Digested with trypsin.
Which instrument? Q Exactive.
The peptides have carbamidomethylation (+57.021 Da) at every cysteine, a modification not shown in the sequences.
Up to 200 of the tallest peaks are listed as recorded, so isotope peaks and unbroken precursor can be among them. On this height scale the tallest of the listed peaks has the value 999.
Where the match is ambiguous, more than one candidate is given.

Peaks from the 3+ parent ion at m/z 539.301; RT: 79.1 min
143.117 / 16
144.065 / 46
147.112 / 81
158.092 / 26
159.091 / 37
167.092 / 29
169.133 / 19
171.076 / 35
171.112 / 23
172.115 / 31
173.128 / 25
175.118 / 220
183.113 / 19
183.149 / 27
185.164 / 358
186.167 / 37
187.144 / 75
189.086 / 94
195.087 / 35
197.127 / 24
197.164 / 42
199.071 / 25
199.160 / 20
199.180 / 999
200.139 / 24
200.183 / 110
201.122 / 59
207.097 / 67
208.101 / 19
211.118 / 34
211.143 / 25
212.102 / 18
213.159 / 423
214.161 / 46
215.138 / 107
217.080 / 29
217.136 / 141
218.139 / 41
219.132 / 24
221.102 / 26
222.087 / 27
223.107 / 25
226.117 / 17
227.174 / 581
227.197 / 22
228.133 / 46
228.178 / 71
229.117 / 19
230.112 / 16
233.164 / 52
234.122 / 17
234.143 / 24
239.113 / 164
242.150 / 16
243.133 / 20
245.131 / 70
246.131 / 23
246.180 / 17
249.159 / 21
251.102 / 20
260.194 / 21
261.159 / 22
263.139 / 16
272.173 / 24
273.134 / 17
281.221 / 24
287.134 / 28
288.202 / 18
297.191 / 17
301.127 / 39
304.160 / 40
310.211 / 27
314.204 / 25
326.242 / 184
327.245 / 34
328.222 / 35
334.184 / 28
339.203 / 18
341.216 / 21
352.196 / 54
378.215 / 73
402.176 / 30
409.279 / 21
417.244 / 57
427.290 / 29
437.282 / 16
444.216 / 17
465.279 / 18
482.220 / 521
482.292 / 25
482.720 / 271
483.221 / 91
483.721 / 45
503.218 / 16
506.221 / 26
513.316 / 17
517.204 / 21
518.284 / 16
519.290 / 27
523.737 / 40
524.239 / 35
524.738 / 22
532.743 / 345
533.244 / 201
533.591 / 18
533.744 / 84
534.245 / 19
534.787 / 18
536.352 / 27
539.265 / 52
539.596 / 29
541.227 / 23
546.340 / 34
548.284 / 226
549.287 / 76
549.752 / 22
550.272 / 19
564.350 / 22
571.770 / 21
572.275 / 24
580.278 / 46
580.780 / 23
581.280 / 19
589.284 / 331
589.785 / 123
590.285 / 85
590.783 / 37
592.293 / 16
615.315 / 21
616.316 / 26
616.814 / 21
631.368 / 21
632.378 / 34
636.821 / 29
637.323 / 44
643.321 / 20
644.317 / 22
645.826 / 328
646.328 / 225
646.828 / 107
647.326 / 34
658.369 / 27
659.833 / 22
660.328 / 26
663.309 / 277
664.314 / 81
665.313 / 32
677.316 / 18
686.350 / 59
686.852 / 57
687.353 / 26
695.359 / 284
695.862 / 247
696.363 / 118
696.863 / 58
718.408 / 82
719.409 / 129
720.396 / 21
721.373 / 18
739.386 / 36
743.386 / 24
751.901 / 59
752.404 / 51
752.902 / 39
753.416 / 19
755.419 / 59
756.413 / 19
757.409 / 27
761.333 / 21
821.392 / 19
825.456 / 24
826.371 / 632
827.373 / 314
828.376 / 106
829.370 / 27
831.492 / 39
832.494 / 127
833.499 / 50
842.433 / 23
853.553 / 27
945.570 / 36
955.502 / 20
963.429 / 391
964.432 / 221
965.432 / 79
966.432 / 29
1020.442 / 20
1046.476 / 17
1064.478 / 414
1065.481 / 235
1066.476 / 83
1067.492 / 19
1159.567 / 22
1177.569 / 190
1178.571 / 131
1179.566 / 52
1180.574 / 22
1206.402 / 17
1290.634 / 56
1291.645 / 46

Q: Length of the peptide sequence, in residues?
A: Residues: 13.

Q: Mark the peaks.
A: y(1) = 175.118; y(2) = 304.160; y(3) = 417.244; y(4) = 548.284; y(5) = 663.309; y(6) = 826.371; y(7) = 963.429; y(7) 2+ = 482.220; y(8) = 1064.478; y(8) 2+ = 532.743; y(9) = 1177.569; y(9) 2+ = 589.284; y(10) = 1290.634; y(10) 2+ = 645.826; y(11) 2+ = 695.359; y(12) 2+ = 751.901; b(2) = 227.174; b(3) = 326.242; y(1)-NH3 = 158.092; y(2)-NH3 = 287.134; y(8)-H2O = 1046.476; y(8)-H2O 2+ = 523.737; y(9)-H2O 2+ = 580.278; y(10)-H2O 2+ = 636.821; y(11)-H2O 2+ = 686.350; y(12)-NH3 2+ = 743.386; a(2) = 199.180; internal-LV-CO = 185.164; internal-LT-CO = 187.144; internal-LT-H2O = 197.127; internal-TH-CO = 211.118; internal-LV = 213.159; internal-LT = 215.138; internal-MI-CO = 217.136; internal-TH-H2O = 221.102; internal-TH = 239.113; internal-IE = 243.133; internal-MI = 245.131; internal-HY-CO = 273.134; internal-HY = 301.127; internal-LLT-H2O = 310.211; internal-LLT = 328.222; internal-LTH-H2O = 334.184; internal-LTH = 352.196; internal-THY = 402.176; internal-VLLT = 427.290; internal-LLTH = 465.279; internal-THYD = 517.204; internal-LV-CO isotope = 186.167; a(2) isotope = 200.183; internal-LV isotope = 214.161; internal-MI-CO isotope = 218.139; b(2) isotope = 228.178; internal-MI isotope = 246.131; b(3) isotope = 327.245; y(7) 2+ isotope = 482.720; y(7) 2+ 2nd isotope = 483.221; y(7) 2+ 3rd isotope = 483.721; y(8)-H2O 2+ isotope = 524.239; y(8)-H2O 2+ 2nd isotope = 524.738; y(8) 2+ isotope = 533.244; y(8) 2+ 2nd isotope = 533.744; y(8) 2+ 3rd isotope = 534.245; y(4) isotope = 549.287; y(9)-H2O 2+ isotope = 580.780; y(9)-H2O 2+ 2nd isotope = 581.280; y(9) 2+ isotope = 589.785; y(9) 2+ 2nd isotope = 590.285; y(9) 2+ 3rd isotope = 590.783; y(10)-H2O 2+ isotope = 637.323; y(10) 2+ isotope = 646.328; y(10) 2+ 2nd isotope = 646.828; y(10) 2+ 3rd isotope = 647.326; y(5) isotope = 664.314; y(5) 2nd isotope = 665.313; y(11)-H2O 2+ isotope = 686.852; y(11)-H2O 2+ 2nd isotope = 687.353; y(11) 2+ isotope = 695.862; y(11) 2+ 2nd isotope = 696.363; y(11) 2+ 3rd isotope = 696.863; y(12) 2+ isotope = 752.404; y(12) 2+ 2nd isotope = 752.902; y(6) isotope = 827.373; y(6) 2nd isotope = 828.376; y(7) isotope = 964.432; y(7) 2nd isotope = 965.432; y(7) 3rd isotope = 966.432; y(8) isotope = 1065.481; y(8) 2nd isotope = 1066.476; y(9) isotope = 1178.571; y(9) 2nd isotope = 1179.566; y(9) 3rd isotope = 1180.574; y(10) isotope = 1291.645

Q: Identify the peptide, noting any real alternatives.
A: LLVLLTHYDMIER
P(correct): 99%

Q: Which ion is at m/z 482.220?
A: It is y(7) 2+ at m/z 482.220: the last 7 residues (HYDMIER), charge 2+.

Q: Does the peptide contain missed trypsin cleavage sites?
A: No missed cleavages.

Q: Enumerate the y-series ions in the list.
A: y1, y2, y3, y4, y5, y6, y7, y8, y9, y10, y11 and y12.